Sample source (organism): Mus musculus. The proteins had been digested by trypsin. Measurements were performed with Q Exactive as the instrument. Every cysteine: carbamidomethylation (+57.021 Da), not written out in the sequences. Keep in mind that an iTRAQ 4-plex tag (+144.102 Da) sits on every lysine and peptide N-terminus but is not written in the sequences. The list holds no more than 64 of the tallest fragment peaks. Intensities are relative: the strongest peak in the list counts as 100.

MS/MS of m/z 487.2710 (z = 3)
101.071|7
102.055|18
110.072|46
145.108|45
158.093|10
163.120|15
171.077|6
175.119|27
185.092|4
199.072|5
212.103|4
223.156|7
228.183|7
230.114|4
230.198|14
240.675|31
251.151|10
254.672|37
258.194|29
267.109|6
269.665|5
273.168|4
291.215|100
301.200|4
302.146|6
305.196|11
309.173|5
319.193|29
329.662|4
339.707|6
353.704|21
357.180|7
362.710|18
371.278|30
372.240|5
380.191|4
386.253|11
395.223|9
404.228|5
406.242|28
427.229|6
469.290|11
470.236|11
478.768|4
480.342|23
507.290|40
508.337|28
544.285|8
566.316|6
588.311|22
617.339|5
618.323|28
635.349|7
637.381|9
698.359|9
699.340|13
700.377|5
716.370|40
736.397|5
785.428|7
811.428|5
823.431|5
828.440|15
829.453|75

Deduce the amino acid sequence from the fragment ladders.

The precursor has m/z 487.2710 and charge 3+, which gives a neutral mass of 1458.791 Da.

Start at 19.018 (water plus a proton) and follow the y series from the C-terminus:
y1 291.215: +272.197 = K(+144.10)
y2 406.242: +115.027 = D
y3 507.290: +101.048 = T
y4 635.349: +128.059 = Q
y5 736.397: +101.048 = T
y6 823.431: +87.034 = S
From the final y ion to the full peptide (MH+): 636.37 = a gap, left open

b fragments, read from the N-terminus, starting with one proton (1.007):
b1 258.194: +257.187 = L/I with the terminal +144.10
b2 371.278: +113.084 = L/I
b3 508.337: +137.059 = H
b4 637.381: +129.044 = E

Match: ILHESTQTDK, calculated mass 1458.792 Da. Telling L from I takes more than these masses.

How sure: very strong
Annotated peaks: imm. Q 101.071, imm. E 102.055, imm. H 110.072, intact tag 145.108, TQ-H2O internal 212.103, LH-CO internal 223.156, TQ internal 230.114, a1 230.198, LH internal 251.151, b3^2+ 254.672, b1 258.194, HE internal 267.109, y1 291.215, y4-H2O^2+ 309.173, b4^2+ 319.193, b5-H2O^2+ 353.704, b5^2+ 362.710, b2 371.278, LHE internal 380.191, b6-H2O^2+ 404.228, y2 406.242, a3 480.342, y3 507.290, b3 508.337, y4-H2O 617.339, y4-NH3 618.323, y4 635.349, b4 637.381, y5 736.397, y6 823.431